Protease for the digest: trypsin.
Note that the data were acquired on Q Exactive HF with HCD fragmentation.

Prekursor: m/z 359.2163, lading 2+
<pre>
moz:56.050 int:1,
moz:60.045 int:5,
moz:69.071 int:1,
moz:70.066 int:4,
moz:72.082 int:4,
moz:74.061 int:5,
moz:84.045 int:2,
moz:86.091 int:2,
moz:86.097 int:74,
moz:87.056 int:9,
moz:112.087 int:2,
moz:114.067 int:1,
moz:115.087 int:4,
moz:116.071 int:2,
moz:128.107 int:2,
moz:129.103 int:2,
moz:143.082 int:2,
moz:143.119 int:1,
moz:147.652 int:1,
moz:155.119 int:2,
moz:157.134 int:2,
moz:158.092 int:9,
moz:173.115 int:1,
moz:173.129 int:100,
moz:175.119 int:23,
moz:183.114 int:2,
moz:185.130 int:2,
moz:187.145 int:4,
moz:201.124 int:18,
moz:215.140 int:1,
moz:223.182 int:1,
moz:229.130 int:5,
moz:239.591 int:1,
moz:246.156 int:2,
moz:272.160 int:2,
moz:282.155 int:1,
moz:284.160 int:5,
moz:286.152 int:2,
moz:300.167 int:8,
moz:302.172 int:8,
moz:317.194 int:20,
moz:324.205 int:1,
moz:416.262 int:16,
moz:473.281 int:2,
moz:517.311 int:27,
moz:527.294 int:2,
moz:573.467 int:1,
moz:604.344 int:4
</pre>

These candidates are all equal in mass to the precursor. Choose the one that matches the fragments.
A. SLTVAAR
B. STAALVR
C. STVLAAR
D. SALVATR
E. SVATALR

Option A: SLTVAAR.

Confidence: 0.98
Ion assignments: y1 at 175.119, y2 at 246.156, y3 at 317.194, y4 at 416.262, y5 at 517.311, b2 at 201.124, b3 at 302.172, y1-17 at 158.092, y2-17 at 229.130, y3-17 at 300.167, b2-18 at 183.114, b3-18 at 284.160, a1 at 60.045, a2 at 173.129, internal AA-28 at 115.087, internal AA at 143.082, internal LT-28 at 187.145, internal LT at 215.140, internal TVA at 272.160, immonium V at 72.082, immonium T at 74.061, immonium L/I at 86.097, immonium R-17 at 112.087